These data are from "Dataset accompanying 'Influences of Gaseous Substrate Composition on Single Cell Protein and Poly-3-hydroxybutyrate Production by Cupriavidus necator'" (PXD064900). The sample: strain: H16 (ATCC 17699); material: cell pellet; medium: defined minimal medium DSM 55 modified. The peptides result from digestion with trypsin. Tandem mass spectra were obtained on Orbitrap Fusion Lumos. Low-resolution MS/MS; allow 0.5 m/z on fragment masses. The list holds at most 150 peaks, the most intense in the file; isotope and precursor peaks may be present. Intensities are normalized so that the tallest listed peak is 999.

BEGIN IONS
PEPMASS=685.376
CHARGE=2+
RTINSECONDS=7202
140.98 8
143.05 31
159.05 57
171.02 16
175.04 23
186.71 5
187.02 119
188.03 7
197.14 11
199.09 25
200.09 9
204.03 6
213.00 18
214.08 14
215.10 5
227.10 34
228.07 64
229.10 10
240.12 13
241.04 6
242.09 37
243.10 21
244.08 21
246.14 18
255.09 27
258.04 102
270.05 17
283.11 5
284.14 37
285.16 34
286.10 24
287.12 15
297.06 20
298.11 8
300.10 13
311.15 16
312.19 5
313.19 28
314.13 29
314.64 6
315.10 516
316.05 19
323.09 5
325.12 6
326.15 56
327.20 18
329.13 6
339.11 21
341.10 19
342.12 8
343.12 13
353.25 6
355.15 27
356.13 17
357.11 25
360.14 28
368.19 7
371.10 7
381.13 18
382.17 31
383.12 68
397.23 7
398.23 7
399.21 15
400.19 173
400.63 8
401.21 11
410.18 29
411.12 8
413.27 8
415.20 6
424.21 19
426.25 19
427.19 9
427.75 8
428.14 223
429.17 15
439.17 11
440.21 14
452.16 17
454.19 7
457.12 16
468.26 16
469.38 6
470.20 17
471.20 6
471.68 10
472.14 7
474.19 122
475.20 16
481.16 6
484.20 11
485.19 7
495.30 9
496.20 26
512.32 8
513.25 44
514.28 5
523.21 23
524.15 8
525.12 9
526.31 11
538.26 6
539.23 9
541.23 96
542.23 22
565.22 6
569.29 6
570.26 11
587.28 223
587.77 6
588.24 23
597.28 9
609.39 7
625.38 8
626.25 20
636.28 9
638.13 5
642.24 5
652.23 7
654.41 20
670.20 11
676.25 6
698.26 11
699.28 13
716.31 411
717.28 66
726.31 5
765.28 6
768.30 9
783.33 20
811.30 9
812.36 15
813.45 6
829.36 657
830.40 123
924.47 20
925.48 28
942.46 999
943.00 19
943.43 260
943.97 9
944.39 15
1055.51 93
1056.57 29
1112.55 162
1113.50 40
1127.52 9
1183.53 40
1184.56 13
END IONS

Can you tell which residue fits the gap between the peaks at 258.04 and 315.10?
It works out to 57.06, which fits glycine (G) (residue mass 57.02).

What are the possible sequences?
DAAGILLEINNAR (prob. 99%)

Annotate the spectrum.
a(2) at 159.05 | y(1) at 175.04 | b(2) at 187.02 | y(2)-H2O at 228.07 | b(3) at 258.04 | b(4)-H2O at 297.06 | b(4) at 315.10 | y(3) at 360.14 | a(5) at 400.19 | b(5)-H2O at 410.18 | b(5)-H2O isotope at 411.12 | b(5) at 428.14 | b(5) isotope at 429.17 | y(4) at 474.19 | y(4) isotope at 475.20 | a(6) at 513.25 | b(6)-H2O at 523.21 | b(6)-H2O isotope at 524.15 | b(6) at 541.23 | b(6) isotope at 542.23 | y(5) at 587.28 | y(6) at 716.31 | y(6) isotope at 717.28 | y(7) at 829.36 | y(7) isotope at 830.40 | y(8)-H2O at 924.47 | y(8)-NH3 at 925.48 | y(8) at 942.46 | y(9) at 1055.51 | y(9) isotope at 1056.57 | y(10) at 1112.55 | y(10) isotope at 1113.50 | y(11) at 1183.53 | y(11) isotope at 1184.56

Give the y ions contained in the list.
y1, y3, y4, y5, y6, y7, y8, y9, y10 and y11.

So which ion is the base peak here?
At m/z 942.46 the ion is y(8), which denotes the last 8 residues (LLEINNAR), charge 1+.

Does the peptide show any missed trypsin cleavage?
Count: 0.